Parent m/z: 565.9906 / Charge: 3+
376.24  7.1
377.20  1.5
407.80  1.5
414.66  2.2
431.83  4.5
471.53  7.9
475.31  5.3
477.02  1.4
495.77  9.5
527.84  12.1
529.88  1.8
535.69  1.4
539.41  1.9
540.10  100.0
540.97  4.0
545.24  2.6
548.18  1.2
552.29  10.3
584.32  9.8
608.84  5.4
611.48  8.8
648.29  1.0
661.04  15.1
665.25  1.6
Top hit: [TMT6plex]-ETQLLEDYVK[TMT6plex]
Estimated confidence: high, 90%
Molecular formula: C71[13C]8H128N14[15N]2O24; Calculated monoisotopic mass: 1694.9496 Da; Error: +0.2 ppm; Bonds covered: 2 of 9; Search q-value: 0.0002; Protein match: Endoplasmic reticulum mannosyl-oligosaccharide 1,2-alpha-mannosidase (Man1b1, A2AJ15); Taxon: Mus musculus; Observed mass: 1694.950 Da; Residues whose order the peaks leave open: E1-Y8
Peak identities: 376.24 -> y1+, 377.20 -> y1+ isotope, 475.31 -> y2+, 611.48 -> b8++, 661.04 -> b9++

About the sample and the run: Sample organism: Mus musculus. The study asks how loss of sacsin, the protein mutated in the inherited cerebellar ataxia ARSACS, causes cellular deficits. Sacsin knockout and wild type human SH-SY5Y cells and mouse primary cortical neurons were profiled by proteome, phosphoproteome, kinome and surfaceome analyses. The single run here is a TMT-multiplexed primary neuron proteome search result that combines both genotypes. Proteins were proteolysed with trypsin. How were the ions fragmented? By CID. Fragment m/z values are accurate only to about 0.5.